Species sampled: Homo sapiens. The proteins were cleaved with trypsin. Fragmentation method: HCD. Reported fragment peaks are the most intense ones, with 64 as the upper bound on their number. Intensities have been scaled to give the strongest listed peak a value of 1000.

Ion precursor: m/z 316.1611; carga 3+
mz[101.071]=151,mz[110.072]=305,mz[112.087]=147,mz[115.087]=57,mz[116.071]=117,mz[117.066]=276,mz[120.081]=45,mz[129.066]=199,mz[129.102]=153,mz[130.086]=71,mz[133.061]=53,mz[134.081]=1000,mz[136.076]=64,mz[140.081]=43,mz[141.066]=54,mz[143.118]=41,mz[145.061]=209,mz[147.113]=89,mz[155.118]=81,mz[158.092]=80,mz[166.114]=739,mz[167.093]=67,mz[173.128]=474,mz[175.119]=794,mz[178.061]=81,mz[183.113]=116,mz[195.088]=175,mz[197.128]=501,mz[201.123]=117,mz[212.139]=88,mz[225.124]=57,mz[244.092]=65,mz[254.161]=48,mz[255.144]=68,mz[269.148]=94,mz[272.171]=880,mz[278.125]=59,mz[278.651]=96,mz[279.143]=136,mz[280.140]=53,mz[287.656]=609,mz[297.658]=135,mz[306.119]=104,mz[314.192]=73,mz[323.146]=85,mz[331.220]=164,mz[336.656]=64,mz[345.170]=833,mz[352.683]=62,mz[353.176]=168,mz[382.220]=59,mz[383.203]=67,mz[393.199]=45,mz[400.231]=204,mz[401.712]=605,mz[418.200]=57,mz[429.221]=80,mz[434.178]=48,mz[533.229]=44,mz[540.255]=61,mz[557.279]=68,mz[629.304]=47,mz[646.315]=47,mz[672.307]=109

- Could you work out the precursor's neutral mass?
  945.461 Da [(m/z − 1.00728) × 3].

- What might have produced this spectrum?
  GSLDQDRR - confident, 99%

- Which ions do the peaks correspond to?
  - 175.119: y1
- 331.220: y2
- 166.114: y2++
- 287.656: y4++
- 345.170: y5++
- 401.712: y6++
- 145.061: b2
- 158.092: y1-NH3
- 314.192: y2-NH3
- 429.221: y3-NH3
- 557.279: y4-NH3
- 278.651: y4-H2O++
- 279.143: y4-NH3++
- 672.307: y5-NH3
- 336.656: y5-NH3++
- 393.199: y6-NH3++
- 117.066: a2
- 173.128: internal SL-CO
- 183.113: internal SL-H2O
- 201.123: internal SL
- 244.092: internal DQ
- 101.071: Imm-Q
- 112.087: Imm-R-NH3

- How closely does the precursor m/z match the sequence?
  The theoretical value, m/z 316.1615, yields a relative error of -1.4 ppm.